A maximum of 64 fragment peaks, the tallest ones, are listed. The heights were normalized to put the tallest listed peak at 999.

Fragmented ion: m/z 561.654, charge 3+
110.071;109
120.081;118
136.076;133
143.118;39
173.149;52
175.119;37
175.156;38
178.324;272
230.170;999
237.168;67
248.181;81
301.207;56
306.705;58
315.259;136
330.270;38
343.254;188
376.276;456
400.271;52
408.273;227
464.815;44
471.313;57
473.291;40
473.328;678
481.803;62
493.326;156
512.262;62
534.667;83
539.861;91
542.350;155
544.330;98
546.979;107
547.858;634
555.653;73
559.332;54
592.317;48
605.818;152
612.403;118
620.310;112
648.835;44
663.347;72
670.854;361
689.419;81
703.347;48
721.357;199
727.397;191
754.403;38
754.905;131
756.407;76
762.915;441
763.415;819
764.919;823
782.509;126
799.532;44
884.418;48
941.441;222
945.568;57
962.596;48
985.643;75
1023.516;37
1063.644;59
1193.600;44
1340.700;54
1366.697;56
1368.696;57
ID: (tmt)-IC(mmts)QTYGLRPK(tmt), very strong, 99%
PTMs: a TMT 6/10/11-plex tag on the N-terminus, methylthio (MMTS) blocking on C2 and a TMT 6/10/11-plex tag on K10
Bonds covered: 7 of 9
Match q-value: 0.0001
Protein: Alpha-actinin-3 (Actn3, O88990)
Position in protein: 591-600
Taxon: Mus musculus
Order taken from the database: C2-Q3, L7-R8
Peaks accounted for:
y1	376.28
y2	473.33
y2++	237.17
y5	799.53
y5++	400.27
y6	962.60
y6++	481.80
y7	1063.64
y9	1340.70
y9++	670.85
b1	343.25
b3	620.31
b4	721.36
b5	884.42
b6	941.44
b8++	605.82
y3-NH3	612.40
y3-NH3++	306.71
y5-NH3	782.51
y6-NH3	945.57
y6-NH3++	473.29
b4-H2O	703.35
b8-NH3	1193.60
a1	315.26
a3	592.32
p-H2O+++	555.65
immonium Y	136.08
whole tag	230.17

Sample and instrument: The sample comes from Mus musculus. Sample details: strain: C57BL/6J; material: quadriceps muscle; extract: TiO2 phosphopeptide enrichment (acetyl-lysine flow-through); sex: male; mixed groups: young, aged, aged + Corylin, pooled reference. Proteins were subjected to digestion with trypsin. The instrument in this experiment was Orbitrap Fusion Lumos.